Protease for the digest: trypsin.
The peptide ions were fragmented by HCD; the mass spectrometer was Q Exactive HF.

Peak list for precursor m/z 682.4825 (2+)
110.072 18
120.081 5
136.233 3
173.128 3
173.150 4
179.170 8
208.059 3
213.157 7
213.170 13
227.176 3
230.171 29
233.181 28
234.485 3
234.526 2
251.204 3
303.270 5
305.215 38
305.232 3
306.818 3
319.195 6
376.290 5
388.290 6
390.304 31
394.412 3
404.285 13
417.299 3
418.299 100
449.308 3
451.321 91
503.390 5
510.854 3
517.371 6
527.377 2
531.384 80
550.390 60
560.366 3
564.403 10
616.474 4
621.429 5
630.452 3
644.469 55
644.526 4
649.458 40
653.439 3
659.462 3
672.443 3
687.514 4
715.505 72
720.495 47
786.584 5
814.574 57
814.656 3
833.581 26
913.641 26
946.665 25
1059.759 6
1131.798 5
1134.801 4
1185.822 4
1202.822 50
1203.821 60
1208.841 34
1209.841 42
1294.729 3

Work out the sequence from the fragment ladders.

The precursor appears at m/z 682.4825 with charge 2+; its neutral mass is 1362.950 Da.

y-ion ladder, read starting at the C-terminus, from H2O plus a proton (19.018):
y1 451.321: +432.303 = K(+304.21)
y2 550.390: +99.069 = V
y3 649.458: +99.068 = V
y4 720.495: +71.037 = A
y5 833.581: +113.086 = L/I
y6 946.665: +113.084 = L/I
Whole peptide (MH+) minus the last y ion: 417.29 = L/I with the terminal +304.21

From a start of one proton (1.007), the b ions read from the N-terminal end:
b1 418.299: +417.292 = L/I with the terminal +304.21
b2 531.384: +113.085 = L/I
b3 644.469: +113.085 = L/I
b4 715.505: +71.036 = A
b5 814.574: +99.069 = V
b6 913.641: +99.067 = V
Step from the last b ion to MH+ less water: 432.31 = K(+304.21)

The match is (tmtpro)-LLLAVVK(tmtpro) (calculated mass 1362.946 Da). Caveat: nothing in these steps tells L from I.

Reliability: high
Explained peaks:
internal-LL 227.176
intact tag 305.215
a1+ 390.304
b1+ 418.299
y1+ 451.321
a2+ 503.390
b2+ 531.384
y2+ 550.390
a3+ 616.474
b3+ 644.469
y3+ 649.458
a4+ 687.514
b4+ 715.505
y4+ 720.495
a5+ 786.584
b5+ 814.574
y5+ 833.581
b6+ 913.641
y6+ 946.665